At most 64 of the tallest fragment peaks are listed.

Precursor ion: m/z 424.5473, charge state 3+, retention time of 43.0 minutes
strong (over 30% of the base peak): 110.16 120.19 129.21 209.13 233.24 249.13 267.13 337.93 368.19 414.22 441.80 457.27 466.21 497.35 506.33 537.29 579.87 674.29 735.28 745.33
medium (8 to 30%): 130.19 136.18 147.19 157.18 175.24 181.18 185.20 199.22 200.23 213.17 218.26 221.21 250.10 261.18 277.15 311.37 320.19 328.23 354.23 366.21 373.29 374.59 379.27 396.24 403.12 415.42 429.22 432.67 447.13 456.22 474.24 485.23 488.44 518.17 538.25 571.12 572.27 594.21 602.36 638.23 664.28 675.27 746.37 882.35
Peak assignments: 175.24 y1+ +R, 379.27 y3+ +GF, 466.21 y4+ +S, 537.29 y5+ +A, 674.29 y6+ +H, 745.33 y7+ +A, 373.29 y7++, 249.13 y7+++, 882.35 y8+ +H, 441.80 y8++, 506.33 y9++ +E, 579.87 y10++ +F, 261.18 b2+ +LF, 735.28 b6+, 368.19 b6++, 447.13 b8++ +AS, 233.24 a2+, 337.93 y6++ or y9+++, 110.16 H immonium, 120.19 F immonium, 538.25 y5+ isotope, 675.27 y6+ isotope, 746.37 y7+ isotope
Peptide: LFEHAHASGFR
Confidence: 99%
Also possible: none
Mods: none
Precursor error: -0.5 ppm
Explained intensity: 60%
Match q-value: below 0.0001
Observed mass: 1270.620 Da

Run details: Organism: Salmonella phage SPN3US. The sample: material: cells; medium: M9CA medium with glucose. Protease for the digest: trypsin. Instrument used: Orbitrap Fusion Lumos. The fragment scans are low resolution (about ±0.5 m/z).